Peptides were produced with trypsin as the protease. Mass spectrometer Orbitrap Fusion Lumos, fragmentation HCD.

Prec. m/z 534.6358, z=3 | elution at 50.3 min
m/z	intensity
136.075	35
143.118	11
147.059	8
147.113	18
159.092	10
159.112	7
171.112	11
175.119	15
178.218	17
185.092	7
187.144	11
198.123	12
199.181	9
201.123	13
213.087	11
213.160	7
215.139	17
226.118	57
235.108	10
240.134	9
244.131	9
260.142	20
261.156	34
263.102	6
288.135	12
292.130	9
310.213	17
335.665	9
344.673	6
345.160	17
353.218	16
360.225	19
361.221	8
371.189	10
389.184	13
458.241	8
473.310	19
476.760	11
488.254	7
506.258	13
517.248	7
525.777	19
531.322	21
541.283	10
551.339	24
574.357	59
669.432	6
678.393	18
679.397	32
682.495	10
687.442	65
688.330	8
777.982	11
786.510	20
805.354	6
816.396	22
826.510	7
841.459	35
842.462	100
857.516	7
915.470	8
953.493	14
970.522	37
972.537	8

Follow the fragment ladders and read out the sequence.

The neutral mass of the precursor (m/z 534.6358, 3+) is 1600.886 Da.

Take water plus a proton (19.018) as the start and read the y series from the C-terminus:
y1 147.113: +128.095 = K
y2 261.156: +114.043 = N
y3 360.225: +99.069 = V
y4 473.310: +113.085 = L/I
y5 574.357: +101.047 = T
y6 687.442: +113.085 = L/I
y7 786.510: +99.068 = V
Intact peptide (MH+) less the final y ion: 815.38 = unidentified residues

Here is the b series, read from the N-terminus and starting from a proton (1.007):
b2 171.112: +170.105 = a gap consistent with A + V, or G + L/I
b ion 345.160: +174.048 = perhaps S + S
b ion 458.241: +113.081 = L/I
b ion 688.330: +230.089 = a gap consistent with E + T, or M + V
b ion 816.396: +128.066 = Q
b ion 915.470: +99.074 = V

What the steps support is (170.105 Da)(174.048 Da)L(230.089 Da)QVLTLVNK; they leave the rest open. L is written for L/I.

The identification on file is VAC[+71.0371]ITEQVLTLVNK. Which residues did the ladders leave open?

VA accounts for the 170.105 gap (calc. 170.106).
C[+71.0371] accounts for the 174.048 gap (calc. 174.046).
TE accounts for the 230.089 gap (calc. 230.090).
Whole peptide: calculated 1600.886 Da, measured 1600.886.

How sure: 90%
Peak labels: 687.442: y6, 574.357: y5, 261.156: y2, 816.396: b7, 786.510: y7, 360.225: y3, 473.310: y4, 147.113: y1, 345.160: b3, 389.184: int C[+71.0371]IT, 171.112: b2, 143.118: a2, 541.283: b5-H2O, 244.131: y2-NH3, 915.470: b8, 458.241: b4, 688.330: b6, 669.432: y6-H2O